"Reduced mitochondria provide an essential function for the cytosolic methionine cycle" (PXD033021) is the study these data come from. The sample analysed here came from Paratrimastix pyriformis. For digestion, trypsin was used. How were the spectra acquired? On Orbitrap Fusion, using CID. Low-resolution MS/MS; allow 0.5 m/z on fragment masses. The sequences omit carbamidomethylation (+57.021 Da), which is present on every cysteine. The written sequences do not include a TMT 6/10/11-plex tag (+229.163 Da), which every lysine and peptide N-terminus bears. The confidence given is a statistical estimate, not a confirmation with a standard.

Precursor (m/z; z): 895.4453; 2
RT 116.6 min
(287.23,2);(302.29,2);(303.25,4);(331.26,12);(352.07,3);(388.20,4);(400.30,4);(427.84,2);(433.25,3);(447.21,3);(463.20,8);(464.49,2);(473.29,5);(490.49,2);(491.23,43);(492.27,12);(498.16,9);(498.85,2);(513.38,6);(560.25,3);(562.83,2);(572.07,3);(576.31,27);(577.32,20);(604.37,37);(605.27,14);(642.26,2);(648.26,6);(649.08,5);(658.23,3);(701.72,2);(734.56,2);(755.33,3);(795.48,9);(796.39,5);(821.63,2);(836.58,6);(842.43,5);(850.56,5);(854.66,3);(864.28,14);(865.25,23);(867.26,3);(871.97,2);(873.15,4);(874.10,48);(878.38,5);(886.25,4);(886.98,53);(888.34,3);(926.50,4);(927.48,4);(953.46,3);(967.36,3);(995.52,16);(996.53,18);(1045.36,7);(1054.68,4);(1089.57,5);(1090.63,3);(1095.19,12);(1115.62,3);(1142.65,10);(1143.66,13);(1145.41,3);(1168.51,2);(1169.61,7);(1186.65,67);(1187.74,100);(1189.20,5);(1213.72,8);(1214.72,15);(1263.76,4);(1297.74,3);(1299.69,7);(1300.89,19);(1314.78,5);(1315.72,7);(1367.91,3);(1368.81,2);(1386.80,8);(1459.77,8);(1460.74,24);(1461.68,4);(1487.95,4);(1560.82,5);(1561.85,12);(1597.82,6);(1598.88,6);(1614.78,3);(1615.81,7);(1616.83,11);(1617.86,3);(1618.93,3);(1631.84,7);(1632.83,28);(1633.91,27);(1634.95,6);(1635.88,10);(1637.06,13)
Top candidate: TCLPYMFATATER 0.99
PTMs: only the fixed ones
Elemental formula: C76[13C]4H125N18[15N]O23S2
Monoisotopic mass: 1788.8742 Da
Intensity explained: 38%
Cleavages seen: 10 of 12
Taxon: Paratrimastix pyriformis
Precursor neutral mass: 1788.876 Da
Residues whose order the peaks leave open: A10-E12
Interpreted peaks:
y5: 577.32
y7: 795.48
y8: 926.50
y9: 1089.57
y10: 1186.65
y11: 1299.69
y12: 1459.77
b1: 331.26
b2: 491.23
b3: 604.37
b5: 864.28
b6: 995.52
b7: 1142.65
b8: 1213.72
b9: 1314.78
b12: 1615.81
y2-NH3: 287.23
y3-NH3: 388.20
y5-NH3: 560.25
y10-H2O: 1168.51
y10-NH3: 1169.61
b2-H2O: 473.29
b12-H2O: 1597.82
a1: 303.25
a2: 463.20
a3: 576.31
a5: 836.58
b2 M+1: 492.27
b3 M+1: 605.27
y7 M+1: 796.39
y9 M+1: 1090.63
b12-H2O M+1: 1598.88